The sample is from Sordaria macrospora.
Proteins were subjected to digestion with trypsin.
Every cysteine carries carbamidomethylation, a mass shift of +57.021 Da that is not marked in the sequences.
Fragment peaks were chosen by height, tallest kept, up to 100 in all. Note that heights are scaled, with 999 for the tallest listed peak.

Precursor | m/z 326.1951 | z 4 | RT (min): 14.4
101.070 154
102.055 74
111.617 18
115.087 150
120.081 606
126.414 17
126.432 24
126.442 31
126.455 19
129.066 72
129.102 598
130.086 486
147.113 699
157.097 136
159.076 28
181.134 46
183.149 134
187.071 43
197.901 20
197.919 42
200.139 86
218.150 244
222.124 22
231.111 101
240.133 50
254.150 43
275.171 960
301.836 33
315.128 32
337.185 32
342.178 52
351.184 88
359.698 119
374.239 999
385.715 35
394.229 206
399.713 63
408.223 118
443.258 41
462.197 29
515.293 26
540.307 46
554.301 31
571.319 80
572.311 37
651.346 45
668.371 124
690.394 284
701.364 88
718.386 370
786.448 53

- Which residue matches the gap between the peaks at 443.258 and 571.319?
  It works out to 128.061, which fits glutamine (Q) (residue mass 128.059).

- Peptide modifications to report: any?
  No modifications to list.

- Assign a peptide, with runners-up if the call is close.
  KKGEQFPIVGAK (prob. 99%)

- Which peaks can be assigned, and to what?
  - 147.11: y1 +K
- 218.15: y2 +A
- 275.17: y3 +G
- 374.24: y4 +V
- 129.10: b2(2+) +KK
- 443.26: b4 +GE
- 571.32: b5 +Q
- 718.39: b6 +F
- 359.70: b6(2+)
- 240.13: b6(3+)
- 408.22: b7(2+) +P
- 130.09: y1-NH3
- 200.14: y2-H2O
- 701.36: b6-NH3
- 351.18: b6-NH3(2+)
- 399.71: b7-NH3(2+)
- 690.39: a6
- 129.07: int. GA
- 157.10: int. VG
- 159.08: int. GE-CO
- 187.07: int. GE
- 315.13: int. GEQ
- 462.20: int. GEQF
- 101.07: immonium Q
- 102.06: immonium E
- 120.08: immonium F